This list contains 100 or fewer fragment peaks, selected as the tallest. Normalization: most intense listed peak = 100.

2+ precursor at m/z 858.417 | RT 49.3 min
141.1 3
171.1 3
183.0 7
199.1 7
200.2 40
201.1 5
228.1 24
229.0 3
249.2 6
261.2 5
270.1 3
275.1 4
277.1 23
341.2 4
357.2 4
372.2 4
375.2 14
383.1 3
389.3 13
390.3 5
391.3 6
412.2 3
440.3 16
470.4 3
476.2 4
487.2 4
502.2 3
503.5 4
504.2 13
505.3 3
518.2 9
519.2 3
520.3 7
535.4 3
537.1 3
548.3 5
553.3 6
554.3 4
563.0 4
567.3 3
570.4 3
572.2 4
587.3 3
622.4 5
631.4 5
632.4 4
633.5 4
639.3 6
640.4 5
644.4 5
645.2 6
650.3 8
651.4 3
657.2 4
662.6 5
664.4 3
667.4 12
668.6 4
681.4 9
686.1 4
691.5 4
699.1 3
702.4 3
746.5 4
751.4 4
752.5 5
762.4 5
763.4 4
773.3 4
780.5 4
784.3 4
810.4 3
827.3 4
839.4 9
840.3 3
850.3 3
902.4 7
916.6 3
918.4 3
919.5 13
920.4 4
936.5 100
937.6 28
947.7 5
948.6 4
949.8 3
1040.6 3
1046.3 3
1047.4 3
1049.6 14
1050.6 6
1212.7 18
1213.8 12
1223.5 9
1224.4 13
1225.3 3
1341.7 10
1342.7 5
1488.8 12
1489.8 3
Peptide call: NIFEYLPSAYENGAK (99%)
Modified residues: none | Elemental formula: C79H114N18O25 | Calculated monoisotopic mass: 1714.8203 Da | Backbone bonds with an ion: 9 of 14 | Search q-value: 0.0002 | Protein's organism: Ruminiclostridium cellulolyticum | Measured neutral mass: 1714.819 Da
Peak annotations: 200.2 a2, 228.1 b2, 357.2 b3-H2O, 372.2 y4-NH3, 375.2 b3, 389.3 y4, 390.3 y4 M+1, 476.2 a4, 487.2 b4-NH3, 504.2 b4, 505.3 b4 M+1, 518.2 y5, 519.2 y5 M+1, 639.3 a5, 650.3 b5-NH3, 651.4 b5-NH3 M+1, 664.4 y6-NH3, 667.4 b5, 681.4 y6, 762.4 b6-H2O, 780.5 b6, 839.4 y8, 840.3 y8 M+1, 918.4 y9-H2O, 919.5 y9-NH3, 920.4 y9-NH3 M+1, 936.5 y9, 937.6 y9 M+1, 1049.6 y10, 1050.6 y10 M+1, 1212.7 y11, 1213.8 y11 M+1, 1341.7 y12, 1342.7 y12 M+1, 1488.8 y13, 1489.8 y13 M+1

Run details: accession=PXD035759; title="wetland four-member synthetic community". Sample details: organism: Ruminiclostridium cellulolyticum + Desulfovibrio vulgaris + Methanospirillum hungatei + Methanosaeta concilii; strain: H10 + Hildenborough + JF-1 + GP6; material: cells (quad-culture cell pellet); medium: modified VM medium with 10 g/L cellulose. Proteolysis was carried out with trypsin. Acquisition details: instrument LTQ Orbitrap Elite, fragmentation HCD. Fragment m/z values are accurate only to about 0.5.